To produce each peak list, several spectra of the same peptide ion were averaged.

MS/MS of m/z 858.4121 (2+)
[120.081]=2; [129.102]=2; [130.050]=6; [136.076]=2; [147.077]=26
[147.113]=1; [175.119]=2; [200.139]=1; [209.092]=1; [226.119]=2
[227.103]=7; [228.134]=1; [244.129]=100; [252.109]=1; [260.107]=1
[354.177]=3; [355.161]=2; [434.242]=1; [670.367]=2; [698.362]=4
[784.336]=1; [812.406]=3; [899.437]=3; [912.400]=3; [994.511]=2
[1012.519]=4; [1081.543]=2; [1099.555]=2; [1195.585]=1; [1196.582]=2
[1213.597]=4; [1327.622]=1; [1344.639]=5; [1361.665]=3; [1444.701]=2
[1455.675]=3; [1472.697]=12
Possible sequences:
  AGLGYVHNSLSNMQPQ (confident, 99%)
Modified residues: none | Elemental formula: C73H114N22O24S | Cleavages seen: 9 of 15 | Taxon: Escherichia coli | Order not fixed by the main ion series: A1-H7
Assigned peaks: 147.077: y1 | 244.129: y2 | 698.362: b7 | 812.406: b8 | 899.437: b9 | 1012.519: b10 | 1099.555: b11 | 1213.597: b12 | 1344.639: b13 | 1472.697: b14 | 130.050: y1-NH3 | 226.119: y2-H2O | 227.103: y2-NH3 | 354.177: y3-H2O | 355.161: y3-NH3 | 994.511: b10-H2O | 1081.543: b11-H2O | 1195.585: b12-H2O | 1327.622: b13-NH3 | 1455.675: b14-NH3 | 670.367: a7 | 1444.701: a14 | 228.134: GLG internal | 252.109: HN internal | 260.107: MQ internal | 136.076: imm(Y)

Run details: The sample originates from Escherichia coli. Fragmentation technique: HCD.